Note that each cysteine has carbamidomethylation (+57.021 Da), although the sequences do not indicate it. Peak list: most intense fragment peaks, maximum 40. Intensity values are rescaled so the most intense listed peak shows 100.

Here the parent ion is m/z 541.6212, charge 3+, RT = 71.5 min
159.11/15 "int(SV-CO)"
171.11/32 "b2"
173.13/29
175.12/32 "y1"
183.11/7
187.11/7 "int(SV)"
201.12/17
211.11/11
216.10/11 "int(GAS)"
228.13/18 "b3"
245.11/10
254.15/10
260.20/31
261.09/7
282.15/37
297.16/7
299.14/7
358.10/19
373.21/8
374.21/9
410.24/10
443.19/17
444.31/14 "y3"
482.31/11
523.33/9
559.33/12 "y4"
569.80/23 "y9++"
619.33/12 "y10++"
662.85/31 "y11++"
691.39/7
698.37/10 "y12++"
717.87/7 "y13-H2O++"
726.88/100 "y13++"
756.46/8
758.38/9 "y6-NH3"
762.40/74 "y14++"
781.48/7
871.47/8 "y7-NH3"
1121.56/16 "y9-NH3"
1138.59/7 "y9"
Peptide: VAGASVSYLTDDLRR
Estimated probability: 99%
Modifications: none; Intensity explained: 61%; Backbone bonds with an ion: 9 of 14; Neutral mass: 1621.842 Da; Order taken from the database: S7-D11, L13-R14

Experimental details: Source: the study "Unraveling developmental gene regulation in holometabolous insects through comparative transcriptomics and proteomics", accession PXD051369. Species sampled: Bombyx mori. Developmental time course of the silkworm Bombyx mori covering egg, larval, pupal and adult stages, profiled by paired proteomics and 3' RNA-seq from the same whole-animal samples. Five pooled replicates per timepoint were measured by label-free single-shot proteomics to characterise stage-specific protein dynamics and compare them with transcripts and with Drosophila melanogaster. Conditions of this sample: material: whole animal; time: pupa, day 3 post-pupation; stage: pupa. The proteins underwent trypsin digestion. The fragmentation method was HCD, and the measurements were made on Orbitrap Exploris 480.